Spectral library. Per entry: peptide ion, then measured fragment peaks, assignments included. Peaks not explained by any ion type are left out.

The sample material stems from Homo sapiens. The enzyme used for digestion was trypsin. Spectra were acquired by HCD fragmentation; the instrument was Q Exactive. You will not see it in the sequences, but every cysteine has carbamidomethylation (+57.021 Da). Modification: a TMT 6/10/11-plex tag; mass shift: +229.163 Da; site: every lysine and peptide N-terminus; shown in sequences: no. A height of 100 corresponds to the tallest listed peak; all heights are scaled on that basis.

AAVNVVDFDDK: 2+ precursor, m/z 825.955
120.081(4.2) immonium F
171.113(2.5) int AV
214.118(3.0) int VN
230.170(100.0) tag ion
273.212(9.8) a1
285.155(2.9) int AVN
301.208(22.2) b1
344.249(11.2) a2
372.244(42.5) b2
376.275(74.3) y1
443.317(13.1) a3
471.313(22.5) b3
491.302(22.0) y2
557.360(2.3) a4
585.356(43.0) b4
606.335(4.8) y3
656.429(7.3) a5
684.424(24.7) b5
753.397(24.9) y4
783.492(8.5) b6
868.423(17.4) y5
898.517(18.6) b7
967.495(10.6) y6
1160.608(4.8) b9
1180.604(9.8) y8
1275.641(11.6) b10
1350.707(3.0) y10
How sure: almost certain, 99%

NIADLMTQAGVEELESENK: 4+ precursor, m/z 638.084
157.097(5.3) int GV
189.087(6.6) int ES-CO
199.071(4.4) int ES-H2O
215.139(5.3) int EL-CO
217.082(5.0) int ES
229.119(4.5) int DL
230.113(8.9) int TQ
230.170(39.5) tag ion
241.082(6.4) int EE-H2O
243.134(5.6) int EL
259.092(10.0) int EE
344.213(9.4) b1
376.276(39.0) y1
429.302(4.3) a2
457.297(14.6) b2
473.292(6.9) y2-NH3
490.319(43.9) y2
528.333(8.6) b3
601.349(4.9) y3-H2O
619.360(13.3) y3
643.361(100.0) b4
688.383(3.8) y4-H2O
706.393(35.4) y4
728.451(4.1) a5
756.445(62.2) b5
817.426(7.1) y5-H2O
835.435(17.2) y5
887.486(23.7) b6
948.520(7.2) y6
970.523(4.9) b7-H2O
988.530(4.4) b7
How sure: almost certain, 99%

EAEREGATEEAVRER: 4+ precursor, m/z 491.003
158.092(22.7) y1-NH3
175.119(100.0) y1
230.170(58.2) tag ion
286.150(8.0) y2-H2O
304.161(17.8) y2
315.688(54.6) y5²⁺
358.201(21.5) b4²⁺
359.212(15.8) b1
380.210(36.6) y6²⁺
430.249(43.9) b2
443.237(48.2) y3-NH3
444.730(17.8) y7²⁺
451.233(21.5) b6²⁺
486.751(19.9) b7²⁺
495.252(28.4) y8²⁺
528.270(17.3) b8-H2O²⁺
534.932(8.2) y14³⁺
537.275(26.7) b8²⁺
542.305(27.3) y4-NH3
559.289(58.3) b3
601.795(62.4) b9²⁺
602.296(66.3) b9²⁺+i
613.343(22.8) y5-NH3
614.797(22.3) y11-H2O²⁺
623.802(18.7) y11²⁺
657.312(8.2) b10-H2O²⁺
666.318(24.0) b10²⁺
666.817(30.8) b10²⁺+i
742.384(19.4) y6-NH3
759.407(18.6) y6
793.382(14.6) y14-NH3²⁺
How sure: almost certain, 99%